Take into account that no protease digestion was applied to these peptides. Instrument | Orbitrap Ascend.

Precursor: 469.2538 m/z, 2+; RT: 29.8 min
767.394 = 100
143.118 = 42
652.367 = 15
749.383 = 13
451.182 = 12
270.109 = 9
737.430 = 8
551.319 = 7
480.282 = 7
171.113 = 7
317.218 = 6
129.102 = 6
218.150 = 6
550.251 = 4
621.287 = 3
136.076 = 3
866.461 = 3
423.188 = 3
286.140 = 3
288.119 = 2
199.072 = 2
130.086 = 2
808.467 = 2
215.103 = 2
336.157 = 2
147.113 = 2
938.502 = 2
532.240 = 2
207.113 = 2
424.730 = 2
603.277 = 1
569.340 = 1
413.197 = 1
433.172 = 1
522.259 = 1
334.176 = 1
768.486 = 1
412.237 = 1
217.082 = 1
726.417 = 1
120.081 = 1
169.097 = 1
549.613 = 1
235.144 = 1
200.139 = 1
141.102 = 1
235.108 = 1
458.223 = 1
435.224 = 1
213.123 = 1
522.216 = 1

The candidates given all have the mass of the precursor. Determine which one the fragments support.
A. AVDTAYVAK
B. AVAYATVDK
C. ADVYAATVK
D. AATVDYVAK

Option A, AVDTAYVAK.

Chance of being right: 0.99
Fragment matches: 129.102 y1-H2O | 130.086 y1-NH3 | 136.076 Y immonium | 143.118 a2 | 147.113 y1 | 171.113 b2 | 199.072 int DT-H2O | 200.139 y2-H2O | 207.113 int AY-CO | 215.103 int VD | 217.082 int DT | 218.150 y2 | 235.108 int AY | 270.109 int DTA-H2O | 286.140 b3 | 288.119 int DTA | 317.218 y3 | 334.176 int AYV | 336.157 int TAY | 424.730 y8-H2O++ | 435.224 int TAYV | 451.182 int DTAY | 458.223 b5 | 480.282 y4 | 551.319 y5 | 603.277 b6-H2O | 621.287 b6 | 652.367 y6 | 749.383 y7-H2O | 767.394 y7 | 866.461 y8